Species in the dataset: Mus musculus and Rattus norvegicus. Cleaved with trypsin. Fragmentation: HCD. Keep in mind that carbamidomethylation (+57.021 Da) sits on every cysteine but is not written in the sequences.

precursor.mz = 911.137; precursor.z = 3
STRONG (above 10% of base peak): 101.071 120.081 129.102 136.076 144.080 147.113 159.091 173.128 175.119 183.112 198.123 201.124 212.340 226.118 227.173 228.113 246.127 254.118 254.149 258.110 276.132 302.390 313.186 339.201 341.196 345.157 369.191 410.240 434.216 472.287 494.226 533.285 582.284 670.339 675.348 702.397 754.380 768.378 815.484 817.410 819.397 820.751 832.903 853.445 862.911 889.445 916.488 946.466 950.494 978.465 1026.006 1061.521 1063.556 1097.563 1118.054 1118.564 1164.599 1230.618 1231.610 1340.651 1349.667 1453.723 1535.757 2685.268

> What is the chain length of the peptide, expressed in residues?
The peptide is 23 residues long.

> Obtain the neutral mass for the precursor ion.
That works out to 2730.389 Da: (m/z − 1.00728) × 3.

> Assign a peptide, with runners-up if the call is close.
VTAPQLACLLEWGQTFVFHVVCR
Assignment confidence: 99%

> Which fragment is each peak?
immonium Q: 101.07
immonium F: 120.08
immonium W: 159.09
a2: 173.13
y1: 175.12
b2-H2O: 183.11
b2: 201.12
b3-H2O: 254.15
int PQL: 339.20
int LAC: 345.16
int APQL: 410.24
y3: 434.22
y4: 533.29
y5: 670.34
y11++: 675.35
y12++: 768.38
y6: 817.41
y20+++: 820.75
y13++: 832.90
y14++: 889.45
y7: 916.49
y16++: 1026.01
y17++: 1061.52
y8: 1063.56
y18++: 1118.05
y18++ isotope: 1118.56
y9: 1164.60
y20++: 1230.62
y11: 1349.67
y12: 1535.76
Another precursor seems to contribute: AIQFYLEFKPLLLNDLLMVLSPR (3+, m/z 911.85): b3 313.19, y4 472.29, y6 702.40, y7 815.48